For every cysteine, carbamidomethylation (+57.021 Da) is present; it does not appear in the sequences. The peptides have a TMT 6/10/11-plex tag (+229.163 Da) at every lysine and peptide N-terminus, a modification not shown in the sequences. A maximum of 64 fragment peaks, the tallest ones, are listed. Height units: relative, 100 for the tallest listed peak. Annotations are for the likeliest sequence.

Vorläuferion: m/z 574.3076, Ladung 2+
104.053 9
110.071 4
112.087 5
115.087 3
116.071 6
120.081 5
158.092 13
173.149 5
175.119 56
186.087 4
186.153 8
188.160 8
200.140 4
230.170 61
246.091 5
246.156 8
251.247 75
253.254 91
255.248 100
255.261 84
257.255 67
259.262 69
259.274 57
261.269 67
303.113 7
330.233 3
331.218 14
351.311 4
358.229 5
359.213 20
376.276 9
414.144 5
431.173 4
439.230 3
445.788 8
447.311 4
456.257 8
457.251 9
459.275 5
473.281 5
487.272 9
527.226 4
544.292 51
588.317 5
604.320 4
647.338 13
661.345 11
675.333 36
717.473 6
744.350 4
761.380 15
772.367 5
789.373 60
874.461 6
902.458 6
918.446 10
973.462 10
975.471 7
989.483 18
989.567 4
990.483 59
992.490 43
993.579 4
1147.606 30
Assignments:
- y1, 175.119
- y2, 246.156
- y4, 473.281
- y5, 604.320
- y6, 661.345
- b1, 359.213
- b2, 487.272
- b3, 544.292
- b4, 675.333
- b5, 789.373
- b6, 902.458
- y1-NH3, 158.092
- y4-NH3, 456.257
- a1, 331.218
- a2, 459.275
- a4, 647.338
- a5, 761.380
- a6, 874.461
- precursor, 1147.606
- internal GMN, 303.113
- internal QGMN, 431.173
- imm. M, 104.053
- imm. R-NH3, 112.087
- intact tag, 230.170
Ranking:
1. EQGMNLAR (0.99)
Formula: C44[13C]4H83N14[15N]O15S
Theoretical neutral mass: 1146.6018 Da
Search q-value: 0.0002
Organism: Mytilus galloprovincialis
Measured neutral mass: 1146.601 Da
Residues the ladder does not order: none

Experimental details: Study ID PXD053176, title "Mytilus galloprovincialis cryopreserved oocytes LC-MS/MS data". Sample organism: Mytilus galloprovincialis. Recorded for this sample: material: oocytes; multiplexed conditions: seawater control, DMSO 1.5 M, ethylene glycol 1.5 M, each cryoprotectant with flash freezing or monitored slow freezing; fraction: 3. The proteins were cleaved with trypsin. Instrument: LTQ Orbitrap Elite.